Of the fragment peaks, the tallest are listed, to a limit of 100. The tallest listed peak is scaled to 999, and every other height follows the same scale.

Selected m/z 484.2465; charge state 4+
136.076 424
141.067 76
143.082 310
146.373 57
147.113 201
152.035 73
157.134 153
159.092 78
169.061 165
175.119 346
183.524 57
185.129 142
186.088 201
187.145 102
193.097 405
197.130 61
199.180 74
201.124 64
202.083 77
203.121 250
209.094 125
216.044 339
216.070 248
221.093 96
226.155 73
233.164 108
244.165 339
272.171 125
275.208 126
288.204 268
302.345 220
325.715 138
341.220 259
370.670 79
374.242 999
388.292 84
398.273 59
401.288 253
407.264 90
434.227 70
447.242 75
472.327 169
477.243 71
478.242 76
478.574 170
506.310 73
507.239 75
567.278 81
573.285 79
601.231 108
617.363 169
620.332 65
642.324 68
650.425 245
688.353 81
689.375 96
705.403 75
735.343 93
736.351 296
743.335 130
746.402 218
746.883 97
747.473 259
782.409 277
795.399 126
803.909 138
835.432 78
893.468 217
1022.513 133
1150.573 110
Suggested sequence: AAGQNDKVQEFENDLKK
ID confidence: 0.99
Mods: none
Elemental formula: C82H132N24O30
Calculated mass: 1932.9541 Da
Mass error: +1.4 ppm
Intensity explained: 19%
Bonds covered: 12 of 16
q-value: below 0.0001
Order not fixed by the main ion series: G3-Q4, K7-V8, N13-D14
Matched peaks: b2 = 143.082, y1 = 147.113, y2 = 275.208, y3 = 388.292, y7++ = 447.242, y9-NH3++ = 567.278, y5 = 617.363, y11++ = 689.375, y6 = 746.402, y12++ = 746.883, y13-NH3++ = 795.399, y13++ = 803.909, y7 = 893.468, y8 = 1022.513, y9 = 1150.573

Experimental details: The sample originates from Giardia duodenalis assemblage B. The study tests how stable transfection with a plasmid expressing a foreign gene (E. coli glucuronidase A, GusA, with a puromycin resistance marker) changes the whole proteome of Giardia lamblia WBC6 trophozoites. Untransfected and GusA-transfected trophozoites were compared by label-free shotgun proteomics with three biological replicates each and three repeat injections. Sample conditions: strain: WBC6; material: trophozoites; genotype: wild type (untransfected); medium: modified TYI-S-33. Digestion: trypsin. MS instrument: Q Exactive HF | fragmentation: HCD.